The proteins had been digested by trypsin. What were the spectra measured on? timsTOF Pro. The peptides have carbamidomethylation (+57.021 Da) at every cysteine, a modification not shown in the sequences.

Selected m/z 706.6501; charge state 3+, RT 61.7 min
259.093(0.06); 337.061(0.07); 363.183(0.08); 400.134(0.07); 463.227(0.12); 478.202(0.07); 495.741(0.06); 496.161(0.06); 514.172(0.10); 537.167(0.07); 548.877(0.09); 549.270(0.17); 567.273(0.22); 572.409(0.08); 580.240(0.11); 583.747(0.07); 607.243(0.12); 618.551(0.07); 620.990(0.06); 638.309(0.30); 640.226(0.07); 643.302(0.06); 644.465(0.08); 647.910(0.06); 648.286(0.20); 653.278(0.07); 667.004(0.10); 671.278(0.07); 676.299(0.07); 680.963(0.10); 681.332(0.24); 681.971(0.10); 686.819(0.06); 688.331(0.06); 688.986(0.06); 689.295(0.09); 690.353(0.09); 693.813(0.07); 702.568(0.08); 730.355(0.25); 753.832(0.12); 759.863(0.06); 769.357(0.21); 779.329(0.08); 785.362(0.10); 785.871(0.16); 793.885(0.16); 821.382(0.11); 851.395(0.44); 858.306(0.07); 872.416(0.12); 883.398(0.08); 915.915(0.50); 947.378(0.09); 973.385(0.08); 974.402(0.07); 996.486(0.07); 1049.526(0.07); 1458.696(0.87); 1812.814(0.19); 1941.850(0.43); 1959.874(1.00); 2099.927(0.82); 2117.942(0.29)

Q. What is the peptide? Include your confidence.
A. GTEEDQPHIDINMAGFSEK
Certainty: 0.99

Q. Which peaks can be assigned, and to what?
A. y17 = 1959.87, y13 = 1458.70, y16^2+ = 915.92, y15^2+ = 851.40, y17-H2O = 1941.85, y6 = 638.31, precursor = 2117.94, y12^2+ = 681.33, y5 = 567.27, y7 = 769.36, y16-H2O = 1812.81, y5-H2O = 549.27, y14^2+ = 793.89, y14-NH3^2+ isotope = 785.87, int PHID = 463.23, y14-NH3^2+ = 785.36, b5-H2O = 514.17, int PHIDIN = 690.35, y3 = 363.18, y8 = 883.40, int DQPH = 478.20, y9 = 996.49, int EE = 259.09